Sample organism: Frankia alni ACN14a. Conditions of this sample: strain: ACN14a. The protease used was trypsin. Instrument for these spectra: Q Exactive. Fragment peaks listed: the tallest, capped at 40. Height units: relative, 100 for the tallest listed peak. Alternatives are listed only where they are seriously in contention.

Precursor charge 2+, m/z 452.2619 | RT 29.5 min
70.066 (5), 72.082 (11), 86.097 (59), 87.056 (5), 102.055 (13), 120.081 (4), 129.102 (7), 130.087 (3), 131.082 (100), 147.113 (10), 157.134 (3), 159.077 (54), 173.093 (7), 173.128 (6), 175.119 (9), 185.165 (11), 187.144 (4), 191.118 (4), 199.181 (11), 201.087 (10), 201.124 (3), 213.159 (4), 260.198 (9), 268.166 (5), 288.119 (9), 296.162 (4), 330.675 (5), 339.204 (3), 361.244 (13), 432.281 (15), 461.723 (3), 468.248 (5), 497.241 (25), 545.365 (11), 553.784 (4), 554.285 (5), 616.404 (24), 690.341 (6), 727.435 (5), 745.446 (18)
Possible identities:
- SAEALATLK, probability 0.99
Matched intensity: 72%
Bond coverage: 7 of 8
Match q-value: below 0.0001
Organism: Frankia alni
Residues the ladder does not order: S1-A2
Fragment annotation:
70.066 5 unassigned
72.082 11 unassigned
86.097 59 imm. L/I
87.056 5 unassigned
102.055 13 imm. E
120.081 4 unassigned
129.102 7 y1-H2O
130.087 3 y1-NH3
131.082 100 a2
147.113 10 y1
157.134 3 unassigned
159.077 54 b2
173.093 7 AT internal
173.128 6 unassigned
175.119 9 unassigned
185.165 11 unassigned
187.144 4 unassigned
191.118 4 unassigned
199.181 11 unassigned
201.087 10 AE internal
201.124 3 unassigned
213.159 4 unassigned
260.198 9 y2
268.166 5 unassigned
288.119 9 b3
296.162 4 unassigned
330.675 5 unassigned
339.204 3 unassigned
361.244 13 y3
432.281 15 y4
461.723 3 unassigned
468.248 5 unassigned
497.241 25 unassigned
545.365 11 y5
553.784 4 unassigned
554.285 5 unassigned
616.404 24 y6
690.341 6 unassigned
727.435 5 y7-H2O
745.446 18 y7